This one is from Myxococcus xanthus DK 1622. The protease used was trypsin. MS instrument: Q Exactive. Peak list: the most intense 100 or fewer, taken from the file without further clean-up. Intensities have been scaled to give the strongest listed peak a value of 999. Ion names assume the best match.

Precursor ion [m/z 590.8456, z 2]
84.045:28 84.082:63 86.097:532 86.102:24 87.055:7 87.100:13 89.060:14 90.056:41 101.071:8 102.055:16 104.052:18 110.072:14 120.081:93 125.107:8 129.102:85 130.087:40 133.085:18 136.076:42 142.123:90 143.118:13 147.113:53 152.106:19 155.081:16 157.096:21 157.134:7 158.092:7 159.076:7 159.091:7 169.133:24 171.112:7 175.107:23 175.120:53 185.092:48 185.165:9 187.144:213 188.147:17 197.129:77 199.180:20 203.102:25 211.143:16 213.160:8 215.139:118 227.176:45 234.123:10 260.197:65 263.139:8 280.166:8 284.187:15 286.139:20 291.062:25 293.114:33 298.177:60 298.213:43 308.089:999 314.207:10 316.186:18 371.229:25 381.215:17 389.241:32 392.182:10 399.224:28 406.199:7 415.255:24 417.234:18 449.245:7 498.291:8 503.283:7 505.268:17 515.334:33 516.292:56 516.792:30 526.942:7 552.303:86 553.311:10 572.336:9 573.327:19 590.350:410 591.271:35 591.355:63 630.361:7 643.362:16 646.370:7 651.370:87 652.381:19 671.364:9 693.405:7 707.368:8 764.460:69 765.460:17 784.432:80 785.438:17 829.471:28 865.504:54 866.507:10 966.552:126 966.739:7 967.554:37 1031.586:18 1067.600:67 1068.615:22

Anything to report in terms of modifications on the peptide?
No modification to report.

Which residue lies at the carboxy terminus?
Lysine [K].

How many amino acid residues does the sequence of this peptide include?
Number of residues: 10.

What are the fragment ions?
y_1 +K 147.11
y_2 +L 260.20
y_3 +E 389.24
y_4 +Y 552.30
y_5 +V 651.37
y_6 +L 764.46
y_7 +T 865.50
y_8 +T 966.55
y_9 +T 1067.60
b_2 +IT 215.14
b_3 +T 316.19
b_4 +T 417.23
y_1-18 129.10
y_1-17 130.09
y_3-18 371.23
b_2-18 197.13
b_3-18 298.18
b_4-18 399.22
a_2 187.14
int TT-28 175.11
int TT-18 185.09
int LV-28 185.17
int TT 203.10
int LV 213.16
int VY 263.14
int YE 293.11
int TLV 314.21
int VYE 392.18
int YEL 406.20
int TTLV 415.26
int LVYE 505.27
immonium E-18 84.05
immonium K-17 84.08
immonium L/I 86.10
immonium E 102.06
immonium Y 136.08
immonium L/I isotope 87.10
a_2 isotope 188.15
y_6 isotope 765.46
y_7 isotope 866.51
y_8 isotope 967.55

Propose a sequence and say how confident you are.
- ITTTLVYELK - very strong